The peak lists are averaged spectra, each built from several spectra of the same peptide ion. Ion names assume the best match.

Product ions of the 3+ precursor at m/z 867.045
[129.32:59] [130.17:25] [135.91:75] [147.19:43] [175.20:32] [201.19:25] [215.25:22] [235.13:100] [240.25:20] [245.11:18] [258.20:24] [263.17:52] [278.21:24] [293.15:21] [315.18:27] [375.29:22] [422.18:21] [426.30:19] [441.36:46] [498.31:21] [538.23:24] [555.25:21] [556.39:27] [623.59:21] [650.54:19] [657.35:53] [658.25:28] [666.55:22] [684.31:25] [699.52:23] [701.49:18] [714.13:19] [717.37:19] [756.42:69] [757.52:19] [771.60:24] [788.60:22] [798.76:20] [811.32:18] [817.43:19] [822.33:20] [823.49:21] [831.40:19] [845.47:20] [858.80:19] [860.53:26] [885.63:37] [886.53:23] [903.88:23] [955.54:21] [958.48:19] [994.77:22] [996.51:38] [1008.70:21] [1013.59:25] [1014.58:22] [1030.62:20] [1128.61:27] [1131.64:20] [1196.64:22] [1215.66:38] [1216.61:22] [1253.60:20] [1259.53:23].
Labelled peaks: a2 235.13, y6 756.42, y5 657.35, b2 263.17, y3 441.36, y1 147.19, b8 996.51, y10 1215.66, y7 or y16-H2O++ 885.63, y5 isotope 658.25, y4 556.39, y9 1128.61, y8 1013.59, b5 684.31, y2 278.21, y4-H2O or b4-NH3 538.23, b10 1196.64, y10 isotope 1216.61, b4 555.25, b11 1253.60, y6 isotope 757.52, y17++ 958.48, b3 426.30, b2-H2O 245.11
Sequence: DFYEEKPSISGMSDQEVTDYMK
Probability correct: 0.99
Runners-up: nothing close
Modified residues: none; Share of listed intensity explained: 46%

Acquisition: The sample is from Zea mays. The fragmentation method was HCD. Expect fragment mass errors of up to 0.5 m/z.